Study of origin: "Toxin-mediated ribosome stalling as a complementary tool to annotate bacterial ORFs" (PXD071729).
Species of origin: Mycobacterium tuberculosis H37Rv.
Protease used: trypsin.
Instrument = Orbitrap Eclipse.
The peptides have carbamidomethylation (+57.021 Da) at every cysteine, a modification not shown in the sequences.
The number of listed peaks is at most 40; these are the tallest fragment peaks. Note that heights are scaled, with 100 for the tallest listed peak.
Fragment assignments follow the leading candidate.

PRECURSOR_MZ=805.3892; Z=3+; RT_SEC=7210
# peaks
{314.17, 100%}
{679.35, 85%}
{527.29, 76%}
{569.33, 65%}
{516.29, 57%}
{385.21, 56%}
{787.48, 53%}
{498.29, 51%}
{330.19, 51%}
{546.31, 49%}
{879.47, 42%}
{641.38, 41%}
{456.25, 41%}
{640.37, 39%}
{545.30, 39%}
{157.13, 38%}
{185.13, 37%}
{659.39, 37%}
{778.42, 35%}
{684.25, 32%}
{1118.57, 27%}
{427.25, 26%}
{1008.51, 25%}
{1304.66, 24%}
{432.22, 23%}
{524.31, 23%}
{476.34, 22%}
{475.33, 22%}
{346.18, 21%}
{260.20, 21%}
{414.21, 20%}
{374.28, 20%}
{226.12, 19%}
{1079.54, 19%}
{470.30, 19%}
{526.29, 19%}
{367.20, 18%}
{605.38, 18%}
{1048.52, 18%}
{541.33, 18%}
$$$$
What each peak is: 346.18 -> y3, 516.29 -> y5, 679.35 -> y6, 778.42 -> y7, 879.47 -> y8, 1008.51 -> y9, 1079.54 -> y10, 1304.66 -> y13, 185.13 -> b2, 314.17 -> b3, 427.25 -> b4, 524.31 -> b5, 157.13 -> a2, 226.12 -> int PGA
Sequence: AIEIPDGSPDDPGAAETVYGLGNR
Estimated confidence: very strong
Competing matches: none in contention
Molecular formula: C103H160N28O39 | Precursor mass error: +2.5 ppm | Explained intensity: 38% | Organism: Mycobacterium tuberculosis | Order not shown by the fragments: A1-I2, D6-D11, P12-A14, G20-L21, G22-R24